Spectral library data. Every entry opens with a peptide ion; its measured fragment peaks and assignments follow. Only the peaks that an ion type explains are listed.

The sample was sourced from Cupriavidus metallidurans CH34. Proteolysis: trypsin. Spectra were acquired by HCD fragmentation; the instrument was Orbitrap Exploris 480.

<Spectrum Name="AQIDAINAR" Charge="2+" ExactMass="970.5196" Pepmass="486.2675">
<mz_array>112.087 158.092 172.108 175.119 183.076 200.103 246.154 313.191 360.197 473.281 544.320 659.347 772.430 883.460</mz_array>
<intensity_array>102 144 48 1000 262 539 44 53 54 81 279 344 385 92</intensity_array>
<annotation>"immonium R-NH3" "y1-NH3" "a2" "y1" "b2-NH3" "b2" "y2" "b3" "y3" "y4" "y5" "y6" "y7" "y8-NH3"</annotation>
</Spectrum>
Conf.: 0.99

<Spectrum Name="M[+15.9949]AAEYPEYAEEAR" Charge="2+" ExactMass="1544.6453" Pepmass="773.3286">
<mz_array>155.081 175.119 191.085 219.079 226.119 246.155 290.116 419.159 867.389 964.434 1127.504 1256.533 1327.596</mz_array>
<intensity_array>99 241 334 525 115 149 296 129 114 1000 320 252 262</intensity_array>
<annotation>"b2-CH4SO" "y1" "a2" "b2" "b3-CH4SO" "y2" "b3" "b4" "y7" "y8" "y9" "y10" "y11"</annotation>
</Spectrum>
Conf.: 0.99

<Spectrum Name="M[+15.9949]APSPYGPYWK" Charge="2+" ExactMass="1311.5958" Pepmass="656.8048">
<mz_array>147.113 155.082 159.092 191.085 219.080 333.192 455.727 593.304 650.331 813.400 910.446 997.478 1094.540</mz_array>
<intensity_array>230 97 134 1000 301 114 240 142 265 155 542 146 330</intensity_array>
<annotation>"y1" "b2-CH4SO" "immonium W" "a2" "b2" "y2" "y7 2+" "y4" "y5" "y6" "y7" "y8" "y9"</annotation>
</Spectrum>
Conf.: 0.99